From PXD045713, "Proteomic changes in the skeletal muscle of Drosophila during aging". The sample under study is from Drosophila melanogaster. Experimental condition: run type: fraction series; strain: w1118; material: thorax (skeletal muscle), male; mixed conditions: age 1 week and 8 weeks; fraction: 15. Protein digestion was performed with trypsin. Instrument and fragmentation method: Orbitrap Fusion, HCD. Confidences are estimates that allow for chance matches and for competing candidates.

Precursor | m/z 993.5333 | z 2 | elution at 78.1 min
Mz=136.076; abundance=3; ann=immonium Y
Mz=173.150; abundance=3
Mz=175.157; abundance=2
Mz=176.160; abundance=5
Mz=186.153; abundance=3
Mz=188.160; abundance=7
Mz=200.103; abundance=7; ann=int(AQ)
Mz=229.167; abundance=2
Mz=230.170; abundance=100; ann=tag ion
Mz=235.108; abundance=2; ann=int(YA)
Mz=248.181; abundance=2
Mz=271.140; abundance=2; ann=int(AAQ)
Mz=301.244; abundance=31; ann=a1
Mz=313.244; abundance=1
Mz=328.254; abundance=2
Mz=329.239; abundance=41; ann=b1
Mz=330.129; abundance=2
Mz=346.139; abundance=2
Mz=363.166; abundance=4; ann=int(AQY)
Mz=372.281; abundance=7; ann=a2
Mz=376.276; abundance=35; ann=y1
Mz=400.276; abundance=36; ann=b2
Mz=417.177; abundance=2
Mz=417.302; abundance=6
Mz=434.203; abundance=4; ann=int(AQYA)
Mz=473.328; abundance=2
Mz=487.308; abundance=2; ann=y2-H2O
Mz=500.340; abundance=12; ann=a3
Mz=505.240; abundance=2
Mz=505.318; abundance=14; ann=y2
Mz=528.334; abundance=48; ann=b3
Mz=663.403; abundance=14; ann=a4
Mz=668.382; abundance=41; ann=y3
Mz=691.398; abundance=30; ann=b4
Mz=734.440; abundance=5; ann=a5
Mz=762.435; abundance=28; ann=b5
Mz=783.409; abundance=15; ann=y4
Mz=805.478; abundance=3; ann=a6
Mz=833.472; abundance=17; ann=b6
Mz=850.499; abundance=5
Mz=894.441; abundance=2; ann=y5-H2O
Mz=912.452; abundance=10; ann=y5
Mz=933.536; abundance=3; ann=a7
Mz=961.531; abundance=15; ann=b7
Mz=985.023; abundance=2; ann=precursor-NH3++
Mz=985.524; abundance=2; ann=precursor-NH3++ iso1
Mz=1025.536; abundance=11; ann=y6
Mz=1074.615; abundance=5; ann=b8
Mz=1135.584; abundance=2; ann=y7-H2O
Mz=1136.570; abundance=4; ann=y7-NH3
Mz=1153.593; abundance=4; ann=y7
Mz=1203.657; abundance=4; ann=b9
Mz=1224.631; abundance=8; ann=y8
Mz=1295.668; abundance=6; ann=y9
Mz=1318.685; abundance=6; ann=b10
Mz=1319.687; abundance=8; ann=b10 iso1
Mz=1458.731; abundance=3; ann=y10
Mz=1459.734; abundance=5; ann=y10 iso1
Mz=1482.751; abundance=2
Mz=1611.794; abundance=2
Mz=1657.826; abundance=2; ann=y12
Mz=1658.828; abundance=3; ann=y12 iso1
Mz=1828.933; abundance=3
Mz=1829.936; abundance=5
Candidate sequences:
1) (+229.16)-VAQYAAQLEDYEK(+229.16) 99%
Modifications: a TMT 6/10/11-plex tag on the N-terminus and a TMT 6/10/11-plex tag on K13
Precursor error: +0.5 ppm
Intensity explained: 91%
Cleavages seen: 12 of 12
Protein: Alpha-soluble NSF attachment protein (alphaSnap, Q23983)
Residues: 166-178
Protein's organism: Drosophila melanogaster